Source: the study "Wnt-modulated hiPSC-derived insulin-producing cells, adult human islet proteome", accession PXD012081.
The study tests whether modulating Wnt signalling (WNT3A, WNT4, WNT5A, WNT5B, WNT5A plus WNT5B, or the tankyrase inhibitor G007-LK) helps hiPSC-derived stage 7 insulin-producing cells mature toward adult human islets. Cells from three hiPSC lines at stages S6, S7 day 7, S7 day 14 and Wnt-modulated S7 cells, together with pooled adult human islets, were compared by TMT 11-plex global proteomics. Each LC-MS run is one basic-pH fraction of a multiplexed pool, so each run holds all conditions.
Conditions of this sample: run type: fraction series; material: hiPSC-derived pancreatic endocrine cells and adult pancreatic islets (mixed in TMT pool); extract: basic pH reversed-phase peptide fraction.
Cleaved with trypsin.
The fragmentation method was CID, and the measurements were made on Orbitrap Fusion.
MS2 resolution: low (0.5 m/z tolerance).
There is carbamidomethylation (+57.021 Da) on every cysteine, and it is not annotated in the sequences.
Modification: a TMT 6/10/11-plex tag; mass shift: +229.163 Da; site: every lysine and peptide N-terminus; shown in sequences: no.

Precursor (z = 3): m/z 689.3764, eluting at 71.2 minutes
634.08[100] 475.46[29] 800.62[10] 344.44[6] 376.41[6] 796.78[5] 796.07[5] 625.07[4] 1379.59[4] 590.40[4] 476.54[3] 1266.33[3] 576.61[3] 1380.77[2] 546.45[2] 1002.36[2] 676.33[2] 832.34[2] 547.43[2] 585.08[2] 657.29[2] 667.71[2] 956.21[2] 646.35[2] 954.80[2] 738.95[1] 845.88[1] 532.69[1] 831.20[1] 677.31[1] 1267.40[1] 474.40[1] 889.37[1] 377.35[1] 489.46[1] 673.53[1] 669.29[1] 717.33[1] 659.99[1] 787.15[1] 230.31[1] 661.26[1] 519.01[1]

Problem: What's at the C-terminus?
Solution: Lysine, symbol K.

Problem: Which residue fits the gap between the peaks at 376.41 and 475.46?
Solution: The two peaks differ by 99.05; this matches valine (V), residue mass 99.07.

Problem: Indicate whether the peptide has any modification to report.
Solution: None.

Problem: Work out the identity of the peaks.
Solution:
y_1 +K 376.41
y_2 +V 475.46
y_3 +D 590.40
y_4++ +P 344.44
y_5 +I 800.62
b_8++ 576.61
b_9++ +D 634.08
b_10 +I 1379.59
b_12++ +PD 796.78
b_9-H2O++ 625.07
y_1 M+1 377.35
y_2 M+1 476.54
b_10 M+1 1380.77

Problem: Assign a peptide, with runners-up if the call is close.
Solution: VREESSFSDIPDVK (confidence 99%)

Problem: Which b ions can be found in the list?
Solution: b8, b9, b10 and b12.